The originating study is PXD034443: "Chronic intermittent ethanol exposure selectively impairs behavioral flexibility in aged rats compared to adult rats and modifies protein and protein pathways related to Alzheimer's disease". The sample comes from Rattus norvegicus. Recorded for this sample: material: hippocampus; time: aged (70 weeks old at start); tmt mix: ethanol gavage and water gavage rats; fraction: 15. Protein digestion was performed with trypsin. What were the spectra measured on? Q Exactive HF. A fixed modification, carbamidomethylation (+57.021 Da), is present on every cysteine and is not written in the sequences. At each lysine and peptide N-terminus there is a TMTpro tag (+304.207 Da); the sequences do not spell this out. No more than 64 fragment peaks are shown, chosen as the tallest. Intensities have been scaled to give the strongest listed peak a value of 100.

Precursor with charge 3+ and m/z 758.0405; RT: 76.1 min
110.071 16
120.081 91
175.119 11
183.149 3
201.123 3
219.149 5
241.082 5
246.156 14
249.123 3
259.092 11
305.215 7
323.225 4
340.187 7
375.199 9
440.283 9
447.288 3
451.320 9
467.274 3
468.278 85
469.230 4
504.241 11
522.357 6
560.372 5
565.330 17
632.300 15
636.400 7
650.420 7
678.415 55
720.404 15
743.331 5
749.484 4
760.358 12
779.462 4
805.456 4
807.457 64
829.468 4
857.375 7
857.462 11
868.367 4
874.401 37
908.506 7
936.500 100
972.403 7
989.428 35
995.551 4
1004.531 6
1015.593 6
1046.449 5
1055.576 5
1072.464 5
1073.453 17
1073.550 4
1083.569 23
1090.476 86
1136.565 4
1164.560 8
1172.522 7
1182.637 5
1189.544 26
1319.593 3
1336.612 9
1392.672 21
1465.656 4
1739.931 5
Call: YPLEEFVTDNQQEEAR (secure, 99%)
PTMs: only the fixed ones
Molecular formula: C93[13C]7H151N23[15N]2O35
Calculated mass: 2271.0980 Da
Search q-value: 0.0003
Protein match: 4-aminobutyrate aminotransferase, mitochondrial (Abat, P50554)
Organism: Rattus norvegicus
Precursor neutral mass: 2271.100 Da
Stretches of unproven order: none
Ions assigned:
ion	m/z
y1 +R	175.119
y2 +A	246.156
y3 +E	375.199
y4 +E	504.241
y5 +Q	632.300
y6 +Q	760.358
y7 +N	874.401
y8 +D	989.428
y9 +T	1090.476
y10 +V	1189.544
y11 +F	1336.612
y12 +E	1465.656
b1 +Y	468.278
b2 +P	565.330
b3 +L	678.415
b4 +E	807.457
b5 +E	936.500
b6 +F	1083.569
b7 +V	1182.637
y6-17	743.331
y7-17	857.375
y8-17	972.403
y9-18	1072.464
y9-17	1073.453
y10-17	1172.522
y11-17	1319.593
a1	440.283
a3	650.420
a4	779.462
a5	908.506
a6	1055.576
internal-VT	201.123
internal-EE-18	241.082
internal-EE	259.092
internal-PLE	340.187
internal-PLEE	469.230
imm. F	120.081
intact tag	305.215
Probably mixed in: AALCHFCIDMLNAK, charge 3, m/z 758.07; its peaks: b2 447.288, y1 451.320, y2 522.357, b3 560.372, y3 636.400, b4 720.404, y4 749.484, b5 857.462, y6 995.551, b6 1004.531, b7 1164.560, b9 1392.672